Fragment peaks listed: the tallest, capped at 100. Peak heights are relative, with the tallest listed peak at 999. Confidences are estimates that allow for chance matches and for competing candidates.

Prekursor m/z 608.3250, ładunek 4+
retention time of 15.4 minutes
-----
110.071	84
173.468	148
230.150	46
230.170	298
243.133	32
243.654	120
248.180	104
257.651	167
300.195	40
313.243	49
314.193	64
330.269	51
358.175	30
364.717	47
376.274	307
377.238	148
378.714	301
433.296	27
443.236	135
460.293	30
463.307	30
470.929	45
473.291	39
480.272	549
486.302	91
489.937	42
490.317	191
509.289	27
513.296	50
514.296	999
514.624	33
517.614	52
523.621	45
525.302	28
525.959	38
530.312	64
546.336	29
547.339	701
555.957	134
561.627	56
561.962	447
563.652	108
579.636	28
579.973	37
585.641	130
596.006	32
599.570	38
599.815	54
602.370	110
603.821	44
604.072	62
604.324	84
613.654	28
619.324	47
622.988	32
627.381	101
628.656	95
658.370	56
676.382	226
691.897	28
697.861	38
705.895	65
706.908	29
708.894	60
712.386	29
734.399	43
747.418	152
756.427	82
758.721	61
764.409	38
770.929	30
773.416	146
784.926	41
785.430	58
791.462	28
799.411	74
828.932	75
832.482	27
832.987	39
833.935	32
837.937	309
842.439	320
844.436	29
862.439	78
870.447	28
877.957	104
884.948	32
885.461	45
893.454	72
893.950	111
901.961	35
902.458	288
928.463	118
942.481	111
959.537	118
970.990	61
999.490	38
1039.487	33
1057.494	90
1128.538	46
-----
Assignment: (tmt)-FHIEEE(-h2o)GK(tmt)GTDAEGNK(tmt), 0.75
Neutral mass: 2429.271 Da
Peak assignments: [(514.296, "b2"), (547.339, "y3"), (561.962, "b11(3+)"), (842.439, "b11(2+)"), (837.937, "y12(2+)"), (376.274, "y1"), (378.714, "b4(2+)"), (230.170, "whole tag"), (902.458, "y13(2+)"), (676.382, "y4"), (490.317, "y2"), (257.651, "b2(2+)"), (747.418, "y5"), (377.238, "b1"), (773.416, "y11(2+)"), (443.236, "b5(2+)"), (585.641, "b12(3+)"), (942.481, "b13(2+)"), (893.950, "y13-17(2+)"), (877.957, "b12(2+)"), (627.381, "b3"), (628.656, "b13(3+)"), (486.302, "a2"), (110.071, "H immonium"), (604.324, "prec-17(4+) iso1"), (756.427, "b4"), (862.439, "y6"), (828.932, "y12-18(2+)"), (893.454, "y13-18(2+)"), (705.895, "b8(2+)"), (530.312, "y3-17"), (314.193, "b3(2+)"), (604.072, "prec-17(4+)"), (970.990, "b14(2+)"), (708.894, "y10-18(2+)"), (785.430, "b10(2+) iso1"), (658.370, "y4-18"), (470.929, "b8(3+)"), (523.621, "b10(3+)"), (885.461, "b5"), (603.821, "prec-18(4+)"), (734.399, "b9(2+)"), (489.937, "b9(3+)"), (784.926, "b10(2+)"), (473.291, "y2-17"), (764.409, "y11-18(2+)"), (243.133, "internal IE"), (844.436, "y6-18")]

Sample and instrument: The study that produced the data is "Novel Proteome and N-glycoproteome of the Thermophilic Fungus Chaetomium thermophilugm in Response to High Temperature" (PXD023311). The sample was taken from Thermochaetoides thermophila. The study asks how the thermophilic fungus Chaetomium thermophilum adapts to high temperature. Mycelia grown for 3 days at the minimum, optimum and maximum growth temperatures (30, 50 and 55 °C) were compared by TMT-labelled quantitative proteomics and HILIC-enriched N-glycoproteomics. Conditions of this sample: strain: CGMCC 3.17990; material: mycelium; medium: CCM medium; time: 3 days growth; temperature: 30, 50 and 55 °C mixed in one TMT set; fraction: 11. Digestion protease: trypsin. MS2 spectra: HCD, acquired on Q Exactive Plus.